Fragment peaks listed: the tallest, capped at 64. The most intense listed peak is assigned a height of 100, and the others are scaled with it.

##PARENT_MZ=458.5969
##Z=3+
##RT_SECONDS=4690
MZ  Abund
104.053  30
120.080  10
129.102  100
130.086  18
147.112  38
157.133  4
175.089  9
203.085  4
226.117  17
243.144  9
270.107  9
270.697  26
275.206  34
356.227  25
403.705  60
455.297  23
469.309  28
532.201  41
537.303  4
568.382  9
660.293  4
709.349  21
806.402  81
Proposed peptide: INKLVPGDFDKK
Conf.: 99%
Runners-up: n/a
Mods: none
Formula: C63H104N16O18
Calculated monoisotopic mass: 1372.7715 Da
Share of listed intensity explained: 85%
Bond coverage: 7 of 11
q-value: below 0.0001
Protein match: 5-aminovalerate aminotransferase DavT (davT, Q88RB9)
Residues the ladder does not order: I1-K3, G7-D8, F9-D10
Peak annotations: immonium F at 120.080; y1-H2O at 129.102; y1-NH3 at 130.086; y1 at 147.112; internal NK at 243.144; internal PGD at 270.107; y2 at 275.206; b3 at 356.227; y7^2 at 403.705; internal NKLV at 455.297; b4 at 469.309; internal PGDFD at 532.201; y4 at 537.303; b5 at 568.382; internal PGDFDK at 660.293; y6 at 709.349; y7 at 806.402

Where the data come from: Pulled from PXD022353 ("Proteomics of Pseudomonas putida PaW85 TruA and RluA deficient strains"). Taxonomy: Pseudomonas putida KT2440. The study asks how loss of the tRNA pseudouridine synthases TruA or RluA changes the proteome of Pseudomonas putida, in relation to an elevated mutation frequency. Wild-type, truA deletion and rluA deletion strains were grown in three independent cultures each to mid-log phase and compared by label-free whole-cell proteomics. Experimental condition: strain: PaW85 (KT2440 isogenic); material: whole cells; genotype: truA deletion; medium: M9 glucose + casamino acids; time: mid-log phase. Peptides were generated by digestion with trypsin. The data come from LTQ Orbitrap XL.